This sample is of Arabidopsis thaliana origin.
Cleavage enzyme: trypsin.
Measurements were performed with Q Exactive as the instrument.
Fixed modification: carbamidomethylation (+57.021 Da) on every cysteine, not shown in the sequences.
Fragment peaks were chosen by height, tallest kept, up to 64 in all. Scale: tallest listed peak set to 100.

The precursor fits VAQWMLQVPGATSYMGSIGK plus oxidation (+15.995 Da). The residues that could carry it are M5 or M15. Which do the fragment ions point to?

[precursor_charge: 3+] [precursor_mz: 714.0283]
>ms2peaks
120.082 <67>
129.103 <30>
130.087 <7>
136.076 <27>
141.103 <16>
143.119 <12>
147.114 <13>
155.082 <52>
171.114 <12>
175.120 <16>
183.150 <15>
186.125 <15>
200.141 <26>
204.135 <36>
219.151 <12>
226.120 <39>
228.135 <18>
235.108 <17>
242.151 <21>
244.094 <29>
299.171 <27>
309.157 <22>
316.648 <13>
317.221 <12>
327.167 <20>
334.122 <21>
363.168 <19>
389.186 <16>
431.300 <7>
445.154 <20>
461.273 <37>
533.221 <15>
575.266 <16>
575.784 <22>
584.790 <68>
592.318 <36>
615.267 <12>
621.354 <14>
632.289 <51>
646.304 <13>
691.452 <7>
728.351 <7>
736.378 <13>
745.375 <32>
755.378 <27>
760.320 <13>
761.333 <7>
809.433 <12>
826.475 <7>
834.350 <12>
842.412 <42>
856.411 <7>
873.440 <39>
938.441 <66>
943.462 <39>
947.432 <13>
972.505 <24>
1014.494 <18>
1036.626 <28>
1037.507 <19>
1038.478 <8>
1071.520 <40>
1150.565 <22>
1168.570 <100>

Localization to M5 is in line with y12++ at 584.790, b5+ at 632.289 and y12+ at 1168.570; localization to M15 is not. The site is M5: VAQWM[+15.9949]LQVPGATSYMGSIGK.

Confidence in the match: 0.99
Interpreted peaks: y1-H2O+ at 129.103, y1-NH3+ at 130.087, imm. Y at 136.076, a2+ at 143.119, y1+ at 147.114, PG internal at 155.082, b2+ at 171.114, y2-H2O+ at 186.125, QV-CO internal at 200.141, y2+ at 204.135, PGA internal at 226.120, QV internal at 228.135, LQ internal at 242.151, b3+ at 299.171, y3+ at 317.221, PGAT internal at 327.167, WM[+15.9949] internal at 334.122, M[+15.9949]LQ internal at 389.186, y5+ at 461.273, AQWM[+15.9949] internal at 533.221, QWM[+15.9949]L internal at 575.266, y12-H2O++ at 575.784, y12++ at 584.790, y6+ at 592.318, b5-NH3+ at 615.267, b5+ at 632.289, b6-NH3+ at 728.351, b6+ at 745.375, y7+ at 755.378, b7-CH4SO+ at 809.433, y8+ at 842.412, b7-NH3+ at 856.411, b7+ at 873.440, y9+ at 943.462, b8+ at 972.505, y10+ at 1014.494, y11+ at 1071.520, y12-H2O+ at 1150.565, y12+ at 1168.570